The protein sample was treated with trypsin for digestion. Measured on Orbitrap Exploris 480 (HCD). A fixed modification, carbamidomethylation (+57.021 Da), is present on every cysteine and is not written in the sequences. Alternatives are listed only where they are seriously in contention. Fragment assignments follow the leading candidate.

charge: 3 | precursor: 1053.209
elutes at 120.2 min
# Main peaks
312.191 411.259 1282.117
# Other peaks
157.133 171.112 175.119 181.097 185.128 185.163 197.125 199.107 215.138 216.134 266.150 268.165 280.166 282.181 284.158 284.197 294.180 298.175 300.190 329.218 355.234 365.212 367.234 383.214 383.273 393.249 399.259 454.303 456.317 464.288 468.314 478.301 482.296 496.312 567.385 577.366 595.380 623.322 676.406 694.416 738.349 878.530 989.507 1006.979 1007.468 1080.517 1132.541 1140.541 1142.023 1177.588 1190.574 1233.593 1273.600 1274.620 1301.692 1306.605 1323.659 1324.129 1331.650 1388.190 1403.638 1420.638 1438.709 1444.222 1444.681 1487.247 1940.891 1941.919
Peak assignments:
175.12: y1
623.32: y4
738.35: y5
1080.52: y9
1306.61: y11
1420.64: y12
1006.98: y17++
1140.54: y20++
1233.59: y22++
1282.12: y23++
1331.65: y24++
1388.19: y25++
1438.71: y26++
1487.25: y27++
185.13: b2
282.18: b3
496.31: b5
595.38: b6
878.53: b9
1403.64: y12-NH3
1273.60: y23-NH3++
365.21: b4-H2O
478.30: b5-H2O
577.37: b6-H2O
157.13: a2
468.31: a5
567.39: a6
171.11: int GL
181.10: int PT-H2O
199.11: int PT
215.14: int TL
266.15: int VPS-H2O
268.17: int PGL
284.16: int VPS
294.18: int IPT-H2O
312.19: int IPT
367.23: int VPGL
411.26: int PTLV
Ranking:
1. AIPTLVPSVPGLYAMNINPEAAAEDYRER - high, 99%
Calculated mass: 3156.5914 Da; Explained intensity: 79%; Bond coverage: 14 of 28; Order taken from the database: A1-I2, S8-V9, P10-L12, Y13-I17, P19-E20, A21-E24, Y26-E28